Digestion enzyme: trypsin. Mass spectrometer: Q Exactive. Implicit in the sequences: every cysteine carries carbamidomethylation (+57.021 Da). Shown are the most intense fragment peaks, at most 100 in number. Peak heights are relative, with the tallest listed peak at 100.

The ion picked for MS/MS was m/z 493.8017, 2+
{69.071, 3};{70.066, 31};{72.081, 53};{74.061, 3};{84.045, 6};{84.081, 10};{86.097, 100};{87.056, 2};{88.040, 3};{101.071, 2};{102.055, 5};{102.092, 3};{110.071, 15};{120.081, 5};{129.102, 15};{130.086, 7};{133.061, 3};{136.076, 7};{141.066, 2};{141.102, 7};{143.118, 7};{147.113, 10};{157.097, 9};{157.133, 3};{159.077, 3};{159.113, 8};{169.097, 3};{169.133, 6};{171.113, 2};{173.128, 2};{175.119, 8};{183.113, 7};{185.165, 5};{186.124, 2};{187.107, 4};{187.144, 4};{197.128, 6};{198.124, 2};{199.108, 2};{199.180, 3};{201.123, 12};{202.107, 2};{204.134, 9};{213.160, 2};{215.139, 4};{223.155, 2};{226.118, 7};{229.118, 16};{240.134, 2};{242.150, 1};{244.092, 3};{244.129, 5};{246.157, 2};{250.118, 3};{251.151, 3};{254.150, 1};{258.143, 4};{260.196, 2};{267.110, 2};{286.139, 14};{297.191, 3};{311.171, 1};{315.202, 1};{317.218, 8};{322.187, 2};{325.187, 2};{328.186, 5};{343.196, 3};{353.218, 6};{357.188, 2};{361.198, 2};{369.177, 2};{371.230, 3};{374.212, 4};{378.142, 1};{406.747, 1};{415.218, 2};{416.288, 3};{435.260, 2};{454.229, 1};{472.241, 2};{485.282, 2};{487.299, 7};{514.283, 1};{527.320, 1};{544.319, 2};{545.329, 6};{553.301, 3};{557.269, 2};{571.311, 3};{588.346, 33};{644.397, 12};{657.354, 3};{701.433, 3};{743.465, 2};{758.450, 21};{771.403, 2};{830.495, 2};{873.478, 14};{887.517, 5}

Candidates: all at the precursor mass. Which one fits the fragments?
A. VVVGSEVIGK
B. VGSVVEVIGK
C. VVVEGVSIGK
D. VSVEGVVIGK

B, VGSVVEVIGK.

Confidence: 0.90
Labelled peaks: {"147.11": "y1", "204.13": "y2", "317.22": "y3", "416.29": "y4", "545.33": "y5", "644.40": "y6", "743.47": "y7", "830.50": "y8", "887.52": "y9", "157.10": "b2", "244.13": "b3", "343.20": "b4", "571.31": "b6", "130.09": "y1-NH3", "186.12": "y2-H2O", "187.11": "y2-NH3", "527.32": "y5-H2O", "406.75": "y8-H2O(2+)", "435.26": "y9-H2O(2+)", "226.12": "b3-H2O", "325.19": "b4-H2O", "553.30": "b6-H2O", "129.10": "a2", "315.20": "a4", "485.28": "precursor-NH3(2+)", "143.12": "internal IG-CO", "171.11": "internal IG", "185.17": "internal VI-CO", "201.12": "internal VE-CO", "213.16": "internal VI", "229.12": "internal VE", "328.19": "internal VVE", "415.22": "internal SVVE", "72.08": "Imm-V", "84.05": "Imm-E-H2O", "84.08": "Imm-K-NH3", "86.10": "Imm-L/I", "102.06": "Imm-E"}